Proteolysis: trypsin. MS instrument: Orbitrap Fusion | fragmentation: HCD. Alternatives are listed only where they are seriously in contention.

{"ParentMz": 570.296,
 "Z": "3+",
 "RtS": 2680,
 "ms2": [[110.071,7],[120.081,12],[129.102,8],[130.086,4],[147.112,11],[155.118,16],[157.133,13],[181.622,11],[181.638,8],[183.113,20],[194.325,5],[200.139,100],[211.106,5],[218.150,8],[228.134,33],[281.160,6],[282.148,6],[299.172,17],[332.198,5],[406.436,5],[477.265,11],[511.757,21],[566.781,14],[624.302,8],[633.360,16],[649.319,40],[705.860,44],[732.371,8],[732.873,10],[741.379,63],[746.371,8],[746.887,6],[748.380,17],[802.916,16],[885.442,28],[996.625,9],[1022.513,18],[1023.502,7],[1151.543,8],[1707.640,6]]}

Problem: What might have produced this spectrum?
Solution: NLALFQHHDGVTGTAK [almost certain, 99%]

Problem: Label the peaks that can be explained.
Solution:
y1	147.11
y2	218.15
y5	477.27
y7	633.36
y8	748.38
y9	885.44
y10	1022.51
y10 2+	511.76
y12 2+	649.32
y13 2+	705.86
y14 2+	741.38
b2	228.13
b3	299.17
b14 2+	746.37
y1-H2O	129.10
y1-NH3	130.09
y11-H2O 2+	566.78
y14-H2O 2+	732.37
y14-NH3 2+	732.87
b2-NH3	211.11
b3-H2O	281.16
b3-NH3	282.15
a2	200.14
int ALF	332.20
immonium H	110.07
immonium F	120.08

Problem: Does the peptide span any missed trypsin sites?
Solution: Missed cleavages: none.